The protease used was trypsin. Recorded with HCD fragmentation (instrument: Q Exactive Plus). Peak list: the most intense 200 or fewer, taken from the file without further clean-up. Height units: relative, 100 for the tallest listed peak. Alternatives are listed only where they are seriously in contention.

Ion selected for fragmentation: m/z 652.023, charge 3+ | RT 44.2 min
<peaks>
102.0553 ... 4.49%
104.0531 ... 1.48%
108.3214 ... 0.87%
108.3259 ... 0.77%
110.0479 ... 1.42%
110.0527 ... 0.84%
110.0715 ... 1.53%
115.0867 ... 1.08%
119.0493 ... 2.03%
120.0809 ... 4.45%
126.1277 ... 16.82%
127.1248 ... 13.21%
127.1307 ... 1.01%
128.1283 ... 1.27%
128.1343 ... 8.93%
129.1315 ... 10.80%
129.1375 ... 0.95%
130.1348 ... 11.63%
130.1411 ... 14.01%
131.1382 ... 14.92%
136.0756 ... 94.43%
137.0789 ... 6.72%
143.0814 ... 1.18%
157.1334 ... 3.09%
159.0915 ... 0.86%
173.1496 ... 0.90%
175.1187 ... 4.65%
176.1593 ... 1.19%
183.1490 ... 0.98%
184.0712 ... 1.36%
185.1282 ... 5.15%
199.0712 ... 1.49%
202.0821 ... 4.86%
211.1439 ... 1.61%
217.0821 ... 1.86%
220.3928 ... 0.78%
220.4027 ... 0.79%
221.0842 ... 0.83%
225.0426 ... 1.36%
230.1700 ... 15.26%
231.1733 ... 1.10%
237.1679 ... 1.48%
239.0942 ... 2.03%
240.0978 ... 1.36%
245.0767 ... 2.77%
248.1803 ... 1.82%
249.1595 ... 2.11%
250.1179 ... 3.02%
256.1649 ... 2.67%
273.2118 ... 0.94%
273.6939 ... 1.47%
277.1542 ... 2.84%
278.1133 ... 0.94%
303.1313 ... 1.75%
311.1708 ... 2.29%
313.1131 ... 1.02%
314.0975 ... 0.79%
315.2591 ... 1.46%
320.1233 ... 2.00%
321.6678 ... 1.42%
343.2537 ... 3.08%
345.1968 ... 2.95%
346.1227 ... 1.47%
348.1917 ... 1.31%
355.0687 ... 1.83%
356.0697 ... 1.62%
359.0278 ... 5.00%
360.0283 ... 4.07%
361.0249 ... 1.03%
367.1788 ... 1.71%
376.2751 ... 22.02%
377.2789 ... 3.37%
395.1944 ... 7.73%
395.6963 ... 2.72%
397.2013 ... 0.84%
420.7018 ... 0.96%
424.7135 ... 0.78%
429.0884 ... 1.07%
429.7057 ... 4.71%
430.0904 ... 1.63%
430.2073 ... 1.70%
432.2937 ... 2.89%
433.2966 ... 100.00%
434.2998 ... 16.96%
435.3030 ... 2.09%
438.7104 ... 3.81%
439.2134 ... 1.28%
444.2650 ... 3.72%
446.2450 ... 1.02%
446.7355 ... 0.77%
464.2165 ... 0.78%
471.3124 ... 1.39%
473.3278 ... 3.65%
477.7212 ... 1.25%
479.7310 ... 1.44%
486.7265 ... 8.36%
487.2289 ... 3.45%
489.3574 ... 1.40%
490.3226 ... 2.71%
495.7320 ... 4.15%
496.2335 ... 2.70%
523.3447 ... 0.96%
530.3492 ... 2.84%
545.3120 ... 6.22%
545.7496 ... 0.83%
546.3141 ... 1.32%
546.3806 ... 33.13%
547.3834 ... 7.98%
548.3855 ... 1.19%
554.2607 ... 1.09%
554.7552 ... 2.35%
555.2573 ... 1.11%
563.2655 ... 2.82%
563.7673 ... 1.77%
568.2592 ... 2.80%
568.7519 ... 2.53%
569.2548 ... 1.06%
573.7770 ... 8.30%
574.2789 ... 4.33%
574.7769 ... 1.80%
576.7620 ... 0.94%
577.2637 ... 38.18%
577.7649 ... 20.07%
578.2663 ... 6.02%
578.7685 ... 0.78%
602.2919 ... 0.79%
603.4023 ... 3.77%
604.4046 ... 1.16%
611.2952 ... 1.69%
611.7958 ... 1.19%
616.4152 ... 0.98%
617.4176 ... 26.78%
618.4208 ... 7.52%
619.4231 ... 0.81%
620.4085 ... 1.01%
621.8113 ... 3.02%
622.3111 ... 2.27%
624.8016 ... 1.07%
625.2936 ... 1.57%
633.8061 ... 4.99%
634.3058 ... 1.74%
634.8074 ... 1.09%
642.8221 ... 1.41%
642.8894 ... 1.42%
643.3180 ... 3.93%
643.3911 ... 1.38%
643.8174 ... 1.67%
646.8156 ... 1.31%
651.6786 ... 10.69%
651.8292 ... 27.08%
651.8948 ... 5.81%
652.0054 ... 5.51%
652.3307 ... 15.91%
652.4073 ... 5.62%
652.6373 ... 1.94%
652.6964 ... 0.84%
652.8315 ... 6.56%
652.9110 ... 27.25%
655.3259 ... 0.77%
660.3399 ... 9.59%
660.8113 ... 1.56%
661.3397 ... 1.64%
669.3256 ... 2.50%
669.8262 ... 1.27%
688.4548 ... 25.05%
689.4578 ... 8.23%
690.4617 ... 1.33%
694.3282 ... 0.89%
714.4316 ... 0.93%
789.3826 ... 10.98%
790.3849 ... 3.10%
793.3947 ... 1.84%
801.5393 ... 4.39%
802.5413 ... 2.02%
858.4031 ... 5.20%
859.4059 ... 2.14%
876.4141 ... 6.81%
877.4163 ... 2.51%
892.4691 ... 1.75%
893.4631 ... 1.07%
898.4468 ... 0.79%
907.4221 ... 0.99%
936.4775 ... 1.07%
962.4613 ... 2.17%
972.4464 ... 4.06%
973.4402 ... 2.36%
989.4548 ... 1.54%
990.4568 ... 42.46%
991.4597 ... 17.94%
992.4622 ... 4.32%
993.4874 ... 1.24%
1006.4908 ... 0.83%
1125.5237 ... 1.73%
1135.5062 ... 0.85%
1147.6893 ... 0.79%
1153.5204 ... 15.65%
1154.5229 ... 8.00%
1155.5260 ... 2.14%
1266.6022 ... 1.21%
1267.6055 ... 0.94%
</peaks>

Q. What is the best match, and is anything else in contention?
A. [+229.1629]-DVTDESNYLAALGK[+229.1629] [0.99]

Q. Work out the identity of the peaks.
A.
- E immonium, 102.0553
- internal AA-CO, 115.0867
- tag reporter, 126.1277
- tag reporter, 127.1248
- tag reporter, 127.1307
- tag reporter, 128.1283
- tag reporter, 128.1343
- tag reporter, 129.1315
- tag reporter, 129.1375
- tag reporter, 130.1348
- tag reporter, 130.1411
- tag reporter, 131.1382
- Y immonium, 136.0756
- Y immonium isotope, 137.0789
- internal AA, 143.0814
- internal LA-CO, 157.1334
- internal SN-H2O, 184.0712
- internal LA, 185.1282
- internal TD-H2O, 199.0712
- internal SN, 202.0821
- internal TD, 217.0821
- cleaved tag, 230.1700
- cleaved tag isotope, 231.1733
- internal DE, 245.0767
- internal YL-CO, 249.1595
- internal NY-CO, 250.1179
- internal LAA, 256.1649
- y_3++, 273.6939
- internal YL, 277.1542
- internal NY, 278.1133
- b_1+, 345.1968
- internal TDE, 346.1227
- internal YLA, 348.1917
- y_1+, 376.2751
- y_1+ isotope, 377.2789
- y_2+, 433.2966
- y_2+ isotope, 434.2998
- y_2+ 2nd isotope, 435.3030
- b_2+, 444.2650
- b_3+, 545.3120
- b_3+ isotope, 546.3141
- y_3+, 546.3806
- y_3+ isotope, 547.3834
- y_3+ 2nd isotope, 548.3855
- y_4+, 617.4176
- y_4+ isotope, 618.4208
- y_4+ 2nd isotope, 619.4231
- b_4+, 660.3399
- b_4+ isotope, 661.3397
- y_5+, 688.4548
- y_5+ isotope, 689.4578
- y_5+ 2nd isotope, 690.4617
- b_5+, 789.3826
- b_5+ isotope, 790.3849
- y_6+, 801.5393
- y_6+ isotope, 802.5413
- b_6-H2O+, 858.4031
- b_6-H2O+ isotope, 859.4059
- b_6+, 876.4141
- b_6+ isotope, 877.4163
- a_7+, 962.4613
- b_7-H2O+, 972.4464
- b_7+, 990.4568
- b_7+ isotope, 991.4597
- b_7+ 2nd isotope, 992.4622
- a_8+, 1125.5237
- b_8-H2O+, 1135.5062
- b_8+, 1153.5204
- b_8+ isotope, 1154.5229
- b_8+ 2nd isotope, 1155.5260
- b_9+, 1266.6022
- b_9+ isotope, 1267.6055

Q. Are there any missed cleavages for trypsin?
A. Missed sites: 0.

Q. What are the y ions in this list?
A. y1, y2, y3, y4, y5 and y6.

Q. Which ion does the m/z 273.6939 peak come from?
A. The ion at m/z 273.6939 is y_3++, corresponding to the last 3 residues (LGK), charge 2+.